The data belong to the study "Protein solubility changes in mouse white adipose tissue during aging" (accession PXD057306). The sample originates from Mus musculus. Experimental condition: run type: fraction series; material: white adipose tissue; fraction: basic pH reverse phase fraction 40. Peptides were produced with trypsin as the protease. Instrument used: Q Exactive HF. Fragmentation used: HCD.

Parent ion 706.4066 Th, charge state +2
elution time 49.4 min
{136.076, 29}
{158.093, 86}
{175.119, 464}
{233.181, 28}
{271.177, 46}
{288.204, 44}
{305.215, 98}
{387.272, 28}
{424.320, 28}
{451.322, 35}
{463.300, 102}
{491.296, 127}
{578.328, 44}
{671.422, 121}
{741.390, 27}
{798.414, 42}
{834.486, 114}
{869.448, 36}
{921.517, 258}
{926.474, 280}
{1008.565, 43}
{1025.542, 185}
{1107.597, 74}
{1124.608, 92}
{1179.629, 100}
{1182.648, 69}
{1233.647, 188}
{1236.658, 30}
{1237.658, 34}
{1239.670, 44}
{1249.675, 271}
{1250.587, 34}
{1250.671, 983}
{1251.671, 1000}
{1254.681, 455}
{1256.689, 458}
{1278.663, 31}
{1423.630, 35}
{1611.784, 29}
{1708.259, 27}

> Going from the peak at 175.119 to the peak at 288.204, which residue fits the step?
The separation is 113.085, consistent with leucine or isoleucine (L/I) at residue mass 113.084.

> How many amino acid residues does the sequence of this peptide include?
Residue count: 10.

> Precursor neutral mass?
Multiplying (m/z − 1.00728) by 2 gives a neutral mass of 1410.799 Da.

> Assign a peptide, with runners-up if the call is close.
[TMTpro]-WSYGAGVVLR
Match probability: 0.99
Next best: n/a

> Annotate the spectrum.
imm. Y at 136.076, y1-NH3 at 158.093, y1 at 175.119, y2-NH3 at 271.177, y2 at 288.204, whole tag at 305.215, y3 at 387.272, a1 at 463.300, b1 at 491.296, b2 at 578.328, y7 at 671.422, b3 at 741.390, b4 at 798.414, y8 at 834.486, b5 at 869.448, y9 at 921.517, b6 at 926.474, b7 at 1025.542, b8 at 1124.608

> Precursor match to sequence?
Since the calculated m/z is 706.4045, the error works out to +3.0 ppm.